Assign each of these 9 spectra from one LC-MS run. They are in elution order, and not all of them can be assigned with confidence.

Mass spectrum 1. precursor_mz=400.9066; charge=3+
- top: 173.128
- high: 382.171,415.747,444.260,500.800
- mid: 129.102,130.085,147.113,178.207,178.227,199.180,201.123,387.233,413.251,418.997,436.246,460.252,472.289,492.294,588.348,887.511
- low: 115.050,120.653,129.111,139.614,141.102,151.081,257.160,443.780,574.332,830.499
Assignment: SLIGK(gg)KGQQK (prob. 95%)
Neutral mass: 1199.698 Da
Assigned peaks: 147.11 y1; 460.25 y4; 588.35 y5; 830.50 y6; 415.75 y6²⁺; 887.51 y7; 444.26 y7²⁺; 500.80 y8²⁺; 201.12 b2; 129.10 y1-H2O; 130.09 y1-NH3; 257.16 y2-H2O; 492.29 y8-NH3²⁺; 173.13 a2; 413.25 int(IGK(gg))

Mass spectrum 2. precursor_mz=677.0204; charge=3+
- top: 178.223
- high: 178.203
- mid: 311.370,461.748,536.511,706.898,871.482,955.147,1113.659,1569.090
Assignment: SAEEEAADLPTKPTK(gg)ISK (prob. 30%); or SAEEEAADLPTK(gg)PTKISK (prob. 20%); or SAEEEAADLPTKPTKISK(gg) (prob. 5%); or another sequence or form (prob. 45%)
The site of the modification is ambiguous.
Neutral mass: 2028.039 Da
Assigned peaks (top candidate): 1113.66 y9; 706.90 y12²⁺; 871.48 y15²⁺

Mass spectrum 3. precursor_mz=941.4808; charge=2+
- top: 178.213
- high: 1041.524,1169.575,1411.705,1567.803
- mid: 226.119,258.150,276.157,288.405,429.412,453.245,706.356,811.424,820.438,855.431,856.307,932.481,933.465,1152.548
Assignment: ATAAGVK(gg)QTESTSFLEK (prob. 90%)
Neutral mass: 1880.947 Da
Assigned peaks: 276.16 y2; 811.42 y7; 1041.52 y9; 1169.58 y10; 1411.71 y11; 706.36 y11²⁺; 1567.80 y13; 855.43 y15²⁺; 258.15 y2-H2O; 1152.55 y10-NH3; 226.12 b3-H2O; 453.25 b6-H2O; 932.48 parent-H2O²⁺

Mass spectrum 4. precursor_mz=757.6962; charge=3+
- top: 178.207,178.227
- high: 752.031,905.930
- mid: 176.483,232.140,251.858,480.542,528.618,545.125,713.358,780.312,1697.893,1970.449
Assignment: EFLAHSAK(gg)VHSVAWSC(cam)DGR (prob. 60%); or another sequence or form (prob. 40%)
Neutral mass: 2270.067 Da
Assigned peaks: 232.14 y2; 780.31 y6; 905.93 y15²⁺; 752.03 parent-NH3³⁺

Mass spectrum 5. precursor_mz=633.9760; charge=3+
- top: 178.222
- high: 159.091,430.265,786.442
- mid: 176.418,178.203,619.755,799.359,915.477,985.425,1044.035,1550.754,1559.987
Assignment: K(gg)QDPDTWENELPVSK (prob. 90%)
Neutral mass: 1898.906 Da
Assigned peaks: 430.27 y4; 786.44 y7; 915.48 y8; 799.36 b6; 985.43 b7; 159.09 imm. W

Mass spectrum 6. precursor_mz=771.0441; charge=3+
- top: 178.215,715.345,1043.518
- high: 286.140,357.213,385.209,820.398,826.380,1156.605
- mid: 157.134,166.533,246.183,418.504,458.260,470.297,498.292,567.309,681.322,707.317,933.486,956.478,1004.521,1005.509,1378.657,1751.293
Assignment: K(gg)AMKGFGTDEQAIIDC(cam)LGSR (prob. 45%); or KAMK(gg)GFGTDEQAIIDC(cam)LGSR (prob. 15%); or another sequence or form (prob. 40%)
The site of the modification is ambiguous.
Neutral mass: 2310.110 Da
Assigned peaks (top candidate): 707.32 y6; 820.40 y7; 933.49 y8; 1004.52 y9; 1378.66 b12; 681.32 b12-NH3²⁺
Probably mixed in: LGDVISIQPC(cam)PDVK (2+), giving 246.18 y2; 286.14 b3; 385.21 b4; 458.26 y4; 498.29 b5; 715.35 y6; 1043.52 y9; 1156.61 y10

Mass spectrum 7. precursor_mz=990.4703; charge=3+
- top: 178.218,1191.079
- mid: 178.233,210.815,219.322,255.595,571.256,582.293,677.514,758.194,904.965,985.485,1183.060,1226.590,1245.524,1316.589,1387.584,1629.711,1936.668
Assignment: SSNQTAPSLNNIIK(gg)AATC(cam)EGSESSGFGK (prob. 90%)
Neutral mass: 2968.389 Da
Assigned peaks: 582.29 y6; 1245.52 y12; 1387.58 y14; 1629.71 y15; 985.49 y18²⁺; 1191.08 y22²⁺; 1226.59 y23²⁺; 571.26 b6-H2O; 904.97 b17-NH3²⁺

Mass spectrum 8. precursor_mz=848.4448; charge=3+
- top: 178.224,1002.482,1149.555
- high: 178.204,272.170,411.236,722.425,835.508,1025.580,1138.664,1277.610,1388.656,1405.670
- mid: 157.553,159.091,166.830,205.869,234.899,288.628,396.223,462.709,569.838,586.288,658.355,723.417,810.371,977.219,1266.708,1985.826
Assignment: QQLEEIRLKQEQQETSGTK(gg)R (prob. 60%); or another sequence or form (prob. 40%)
Neutral mass: 2542.313 Da
Assigned peaks: 1277.61 y10; 1405.67 y11; 1138.66 b9; 569.84 b9²⁺; 1266.71 b10; 1002.48 y8-H2O; 1388.66 y11-NH3

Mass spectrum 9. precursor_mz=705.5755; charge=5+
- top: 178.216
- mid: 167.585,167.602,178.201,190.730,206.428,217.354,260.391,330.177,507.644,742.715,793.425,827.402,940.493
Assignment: SK(gg)PIIAEPEIHGAQPLDGVTGFLVLMSEGLYK (prob. 60%); or another sequence or form (prob. 40%)
Neutral mass: 3522.841 Da
Assigned peaks: 827.40 y7; 940.49 y8; 330.18 b2; 793.43 b14²⁺

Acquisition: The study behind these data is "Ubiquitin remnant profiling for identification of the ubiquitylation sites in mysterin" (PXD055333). Taxon: Homo sapiens. The sample: strain: HEK293T; material: cells; genotype: mysterin wild type overexpression; extract: K-ε-GG ubiquitin remnant peptide enrichment. Proteins were subjected to digestion with trypsin. The spectra come from Orbitrap Fusion Lumos, and fragmentation was by HCD.